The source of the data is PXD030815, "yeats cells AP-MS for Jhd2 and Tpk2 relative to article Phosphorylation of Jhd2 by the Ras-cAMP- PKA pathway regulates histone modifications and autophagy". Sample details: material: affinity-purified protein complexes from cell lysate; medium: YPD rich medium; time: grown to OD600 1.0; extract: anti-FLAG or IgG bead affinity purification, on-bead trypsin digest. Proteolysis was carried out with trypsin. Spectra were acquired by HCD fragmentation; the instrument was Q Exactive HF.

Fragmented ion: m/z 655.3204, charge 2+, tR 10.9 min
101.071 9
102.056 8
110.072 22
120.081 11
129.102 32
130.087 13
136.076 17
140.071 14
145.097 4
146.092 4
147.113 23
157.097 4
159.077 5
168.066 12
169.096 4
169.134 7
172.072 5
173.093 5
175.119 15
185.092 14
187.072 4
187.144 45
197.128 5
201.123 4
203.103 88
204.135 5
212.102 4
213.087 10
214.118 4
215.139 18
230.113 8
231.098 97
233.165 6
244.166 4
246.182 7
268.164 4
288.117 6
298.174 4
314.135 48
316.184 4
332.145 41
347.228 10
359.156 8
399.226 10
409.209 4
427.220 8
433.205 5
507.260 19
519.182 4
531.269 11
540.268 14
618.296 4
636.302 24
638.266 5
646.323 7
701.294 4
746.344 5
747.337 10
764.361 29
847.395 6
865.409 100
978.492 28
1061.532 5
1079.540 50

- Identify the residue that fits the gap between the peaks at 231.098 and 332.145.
  The observed gap, 101.047, agrees with the residue mass of threonine (T), 101.048.

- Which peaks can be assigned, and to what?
  y1 (147.11), y2 (246.18), y3 (347.23), y4 (507.26), y5 (636.30), y6 (764.36), y7 (865.41), y7++ (433.21), y8 (978.49), y9 (1079.54), y9++ (540.27), b2 (231.10), b3 (332.15), y1-H2O (129.10), y1-NH3 (130.09), y5-H2O (618.30), y6-H2O (746.34), y6-NH3 (747.34), y7-H2O (847.40), y9-H2O (1061.53), y9-H2O++ (531.27), b2-H2O (213.09), b3-H2O (314.14), b4-H2O (427.22), a2 (203.10), internal TI-CO (187.14), internal TI-H2O (197.13), internal TV (201.12), internal TQ-H2O (212.10), internal TI (215.14), internal TQ (230.11), internal TIT-H2O (298.17), internal TIT (316.18), internal TQE (359.16), Q immonium (101.07), E immonium (102.06)

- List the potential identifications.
  * TETITQEC(cam)TVK 99%

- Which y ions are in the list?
  y1, y2, y3, y4, y5, y6, y7, y8 and y9.

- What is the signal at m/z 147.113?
  At m/z 147.113: y1, corresponding to the last residue (K), charge 1+.

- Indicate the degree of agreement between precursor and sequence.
  The mass error is +2.4 ppm, as the calculated m/z is 655.3188.

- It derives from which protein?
  PAN2-PAN3 deadenylation complex catalytic subunit PAN2 (PAN2, P53010), residues 719 to 729.